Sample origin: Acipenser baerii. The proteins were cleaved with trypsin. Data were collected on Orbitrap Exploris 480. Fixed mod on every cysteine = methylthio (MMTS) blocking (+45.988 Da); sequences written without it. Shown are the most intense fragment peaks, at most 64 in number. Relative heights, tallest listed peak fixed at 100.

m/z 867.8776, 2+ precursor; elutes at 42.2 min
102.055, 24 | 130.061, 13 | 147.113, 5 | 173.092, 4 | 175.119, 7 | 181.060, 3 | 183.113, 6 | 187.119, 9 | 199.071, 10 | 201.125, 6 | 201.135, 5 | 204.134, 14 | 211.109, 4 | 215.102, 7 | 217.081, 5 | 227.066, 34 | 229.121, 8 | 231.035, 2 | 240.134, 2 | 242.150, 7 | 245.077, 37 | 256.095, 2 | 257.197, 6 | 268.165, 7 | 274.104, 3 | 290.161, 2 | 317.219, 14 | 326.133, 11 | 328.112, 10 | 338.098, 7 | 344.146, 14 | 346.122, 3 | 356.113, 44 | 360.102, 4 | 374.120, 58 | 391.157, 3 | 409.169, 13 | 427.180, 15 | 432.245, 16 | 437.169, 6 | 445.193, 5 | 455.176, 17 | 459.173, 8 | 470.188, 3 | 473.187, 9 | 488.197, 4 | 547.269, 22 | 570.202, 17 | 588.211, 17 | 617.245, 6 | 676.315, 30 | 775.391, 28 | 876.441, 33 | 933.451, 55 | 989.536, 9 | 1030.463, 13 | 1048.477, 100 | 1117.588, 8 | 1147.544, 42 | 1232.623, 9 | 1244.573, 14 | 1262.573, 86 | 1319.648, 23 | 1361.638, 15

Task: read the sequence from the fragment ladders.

For precursor m/z 867.8776 and charge 2+: neutral mass 1733.741 Da.

Beginning at water plus a proton (19.018), read the y ions from the C-terminus:
y1 147.113: +128.095 = K
y2 204.134: +57.021 = G
y3 317.219: +113.085 = L/I
y4 432.245: +115.026 = D
y5 547.269: +115.024 = D
y6 676.315: +129.046 = E
y(n) 933.451: +257.136 = a gap that may be A + W, or E + K, or R + T (this step gives no order)
y(n) 1048.477: +115.026 = D
y(n) 1147.544: +99.067 = V
y(n) 1262.573: +115.029 = D
y(n) 1361.638: +99.065 = V
The whole peptide (MH+) lies 373.11 above the last y ion, matching a gap, left open

b ions: N-terminus first, starting mass one proton (1.007):
b2 245.077: +244.070 = a gap that may be D + E, or M(+15.99) + P (this step gives no order)
b3 374.120: +129.043 = E
b4 473.187: +99.067 = V
b5 588.211: +115.024 = D

Combined: <gap 244.070>EVDVD<gap 257.136>EDDLGK. These steps give only the mass of each gap. Read L as L or I.

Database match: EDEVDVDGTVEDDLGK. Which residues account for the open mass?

- ED: calculated 244.070, observed 244.070
- GTV: calculated 257.138, observed 257.136
Peptide mass: 1733.748 Da (calculated).

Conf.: high, 99%
Annotation: 102.06 is a1 | 147.11 is y1 | 183.11 is int(TV-H2O) | 201.13 is int(TV) | 204.13 is y2 | 215.10 is int(VD) | 217.08 is a2 | 227.07 is b2-H2O | 245.08 is b2 | 274.10 is int(DGT) | 317.22 is y3 | 326.13 is int(DEV-H2O) | 344.15 is int(DEV) | 346.12 is a3 | 356.11 is b3-H2O | 360.10 is int(EDD) | 374.12 is b3 | 432.25 is y4 | 445.19 is a4 | 455.18 is b4-H2O | 459.17 is int(DEVD) | 473.19 is b4 | 547.27 is y5 | 570.20 is b5-H2O | 588.21 is b5 | 676.32 is y6 | 933.45 is y9 | 1030.46 is y10-H2O | 1048.48 is y10 | 1147.54 is y11 | 1244.57 is y12-H2O | 1262.57 is y12 | 1361.64 is y13